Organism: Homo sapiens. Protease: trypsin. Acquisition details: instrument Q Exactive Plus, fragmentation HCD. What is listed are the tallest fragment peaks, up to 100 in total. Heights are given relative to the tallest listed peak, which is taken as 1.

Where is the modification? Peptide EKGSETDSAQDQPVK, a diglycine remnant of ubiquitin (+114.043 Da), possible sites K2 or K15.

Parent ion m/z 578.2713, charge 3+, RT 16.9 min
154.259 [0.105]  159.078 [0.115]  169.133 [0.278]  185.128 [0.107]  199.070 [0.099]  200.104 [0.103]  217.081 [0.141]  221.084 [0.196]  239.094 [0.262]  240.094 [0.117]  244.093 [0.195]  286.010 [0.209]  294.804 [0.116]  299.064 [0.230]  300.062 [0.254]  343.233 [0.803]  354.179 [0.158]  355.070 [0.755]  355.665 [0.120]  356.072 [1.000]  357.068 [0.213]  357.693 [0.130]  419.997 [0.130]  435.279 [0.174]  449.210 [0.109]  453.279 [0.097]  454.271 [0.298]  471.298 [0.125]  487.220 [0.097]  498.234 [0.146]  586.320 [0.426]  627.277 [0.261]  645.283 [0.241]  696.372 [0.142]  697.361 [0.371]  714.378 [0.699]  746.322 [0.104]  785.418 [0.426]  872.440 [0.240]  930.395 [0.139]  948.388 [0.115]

It is on K2, making the peptide EK[+114.0429]GSETDSAQDQPVK. Supporting ion data: y3 at 343.233, y6 at 714.378 and y7 at 785.418. Fit: K2, not K15.

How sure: 99%
Interpreted peaks:
ion	m/z
y3	343.233
y4	471.298
y5	586.320
y6	714.378
y6^2	357.693
y7	785.418
y8	872.440
b5	645.283
b6	746.322
b8	948.388
y4-H2O	453.279
y4-NH3	454.271
y6-H2O	696.372
y6-NH3	697.361
b2-H2O	354.179
b4-H2O	498.234
b5-H2O	627.277
internal SA	159.078
internal SE-H2O	199.070
internal AQ	200.104
internal SE	217.081
internal QD	244.093